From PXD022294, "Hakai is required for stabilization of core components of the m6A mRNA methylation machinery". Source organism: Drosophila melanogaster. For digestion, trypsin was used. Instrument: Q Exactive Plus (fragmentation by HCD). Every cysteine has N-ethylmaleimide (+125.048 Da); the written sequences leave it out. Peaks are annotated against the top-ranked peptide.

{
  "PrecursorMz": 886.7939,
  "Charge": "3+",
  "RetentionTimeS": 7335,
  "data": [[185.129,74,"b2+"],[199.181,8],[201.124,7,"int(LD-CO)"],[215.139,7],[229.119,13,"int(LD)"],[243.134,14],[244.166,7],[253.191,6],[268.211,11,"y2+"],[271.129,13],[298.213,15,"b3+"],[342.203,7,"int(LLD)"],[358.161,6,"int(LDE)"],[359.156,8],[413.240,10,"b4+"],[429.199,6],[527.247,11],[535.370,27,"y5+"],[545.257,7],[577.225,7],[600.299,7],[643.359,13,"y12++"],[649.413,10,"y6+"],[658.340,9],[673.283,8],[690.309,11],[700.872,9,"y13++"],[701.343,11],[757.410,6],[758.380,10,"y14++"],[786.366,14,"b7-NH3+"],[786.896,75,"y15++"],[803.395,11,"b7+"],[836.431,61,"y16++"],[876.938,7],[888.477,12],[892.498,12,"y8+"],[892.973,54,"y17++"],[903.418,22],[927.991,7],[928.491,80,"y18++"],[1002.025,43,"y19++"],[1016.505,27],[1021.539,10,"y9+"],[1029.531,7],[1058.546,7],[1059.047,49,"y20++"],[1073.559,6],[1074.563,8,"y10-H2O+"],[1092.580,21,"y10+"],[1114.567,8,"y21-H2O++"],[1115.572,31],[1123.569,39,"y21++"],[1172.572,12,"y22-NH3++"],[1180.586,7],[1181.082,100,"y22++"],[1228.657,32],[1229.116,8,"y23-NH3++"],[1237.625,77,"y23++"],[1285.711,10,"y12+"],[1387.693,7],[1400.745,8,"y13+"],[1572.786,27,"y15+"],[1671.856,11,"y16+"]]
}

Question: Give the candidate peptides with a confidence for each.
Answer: ALLDENFALVGDDGK[Label:13C(6)15N(2)]AENENPGLIK[Label:13C(6)15N(2)]
Posterior probability: 99%

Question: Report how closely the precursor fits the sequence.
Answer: By calculation the m/z is 886.7913, which means an error of +3.0 ppm.

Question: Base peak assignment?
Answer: Peak at m/z 1181.082, assigned y22++: the last 22 residues (DENFALVGDDGKAENENPGLIK), charge 2+.

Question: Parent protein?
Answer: PAT complex subunit CCDC47 (CG17593, Q8SZL8), residues 177 to 201; it is shared, with other genes numbering 1.